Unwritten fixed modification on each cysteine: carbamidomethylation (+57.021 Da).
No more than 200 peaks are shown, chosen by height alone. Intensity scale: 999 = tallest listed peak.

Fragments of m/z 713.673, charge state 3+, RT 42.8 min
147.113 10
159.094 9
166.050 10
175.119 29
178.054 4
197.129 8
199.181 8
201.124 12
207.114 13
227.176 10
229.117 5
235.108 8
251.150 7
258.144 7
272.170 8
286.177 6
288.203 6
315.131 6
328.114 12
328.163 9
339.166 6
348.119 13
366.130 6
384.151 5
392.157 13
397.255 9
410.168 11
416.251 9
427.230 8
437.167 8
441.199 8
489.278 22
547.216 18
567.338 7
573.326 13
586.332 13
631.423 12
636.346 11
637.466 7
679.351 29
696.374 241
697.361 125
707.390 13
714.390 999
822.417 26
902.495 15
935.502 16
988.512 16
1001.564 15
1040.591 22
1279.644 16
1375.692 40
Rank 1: AQDSYAQPDDLIDFYHLK
Confidence: highly likely
Next best: nothing close
PTMs: none | Molecular formula: C97H139N23O32 | Explained intensity: 9% | Neutral mass: 2137.997 Da | Residues whose order the peaks leave open: A1-D3, S4-Q7, P8-L11, F14-Y15, H16-L17
Labelled peaks: 1375.69 = y11 | 679.35 = y11-H2O²⁺ | 822.42 = y6 | 547.22 = b5-H2O | 935.50 = y7 | 707.39 = y5 | 147.11 = y1 | 397.26 = y3 | 315.13 = b3 | 384.15 = b4-H2O

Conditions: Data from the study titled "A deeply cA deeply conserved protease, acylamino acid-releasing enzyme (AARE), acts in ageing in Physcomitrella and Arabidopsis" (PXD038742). Protonema extracts; anti-GFP (GFP-Trap) immunoprecipitation of Citrine-tagged AARE; SDS-PAGE band excision or on-bead trypsin digestion, C18 StageTips; nanoLC-MS/MS on Orbitrap Q Exactive Plus; Mascot and MaxQuant label-free quantification. Conditions of this sample: organism: Physcomitrella patens. The protein sample was treated with trypsin for digestion.